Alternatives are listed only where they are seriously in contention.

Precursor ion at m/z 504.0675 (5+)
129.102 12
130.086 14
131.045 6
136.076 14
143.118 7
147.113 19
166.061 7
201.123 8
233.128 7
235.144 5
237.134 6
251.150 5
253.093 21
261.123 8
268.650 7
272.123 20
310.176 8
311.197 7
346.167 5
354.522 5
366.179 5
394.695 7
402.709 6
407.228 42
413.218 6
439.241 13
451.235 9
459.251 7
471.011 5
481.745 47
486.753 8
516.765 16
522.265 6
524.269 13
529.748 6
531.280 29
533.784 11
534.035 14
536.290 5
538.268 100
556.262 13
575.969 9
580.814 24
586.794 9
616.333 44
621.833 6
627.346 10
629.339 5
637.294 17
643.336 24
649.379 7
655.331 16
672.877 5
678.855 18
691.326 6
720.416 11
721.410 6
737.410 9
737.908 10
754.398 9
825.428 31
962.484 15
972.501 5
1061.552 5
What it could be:
1) (carb)-DIIHDPGRGAPLAVVHFRDPYK [very likely, 90%]
PTMs: carbamylation on the N-terminus | Molecular formula: C114H174N34O31 | Calculated monoisotopic mass: 2515.3084 Da | Precursor error: -2.9 ppm | Intensity explained: 71% | Bond coverage: 13 of 21 | Taxon: Trichoplusia ni | Precursor neutral mass: 2515.301 Da | Order not shown by the fragments: D1-I2, I3-H4, P6-A10, F17-D19
Fragment ions: 538.27 -> b10^2, 481.75 -> y7^2, 616.33 -> y10^2, 407.23 -> y3, 825.43 -> y6, 531.28 -> y8^2, 643.34 -> b12^2, 580.81 -> y9^2, 253.09 -> internal-HD, 272.12 -> b2, 147.11 -> y1, 678.86 -> b13^2, 637.29 -> b5, 962.48 -> y7, 136.08 -> Y immonium, 130.09 -> y1-NH3, 556.26 -> internal-HFRD, 439.24 -> internal-PGRGA, 129.10 -> y1-H2O, 627.35 -> y17^3, 586.79 -> b11^2, 261.12 -> internal-PY, 310.18 -> y2, 233.13 -> internal-PY-CO, 522.27 -> b4, 131.05 -> a1, 237.13 -> internal-VH, 413.22 -> y6^2, 672.88 -> y11^2, 536.29 -> internal-PGRGAP, 366.18 -> internal-IHD, 354.52 -> y8^3, 251.15 -> internal-IH, 1061.55 -> y8

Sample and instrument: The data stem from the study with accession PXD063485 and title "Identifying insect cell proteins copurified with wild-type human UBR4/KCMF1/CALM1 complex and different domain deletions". Sample from Trichoplusia ni. Conditions of this sample: strain: High Five cells; material: purified recombinant human UBR4/KCMF1/CALM1 complex with copurified insect proteins; extract: HisTrap affinity and size-exclusion purification. The enzyme used for digestion was trypsin. Mass spectrometer Orbitrap Exploris 480, fragmentation HCD.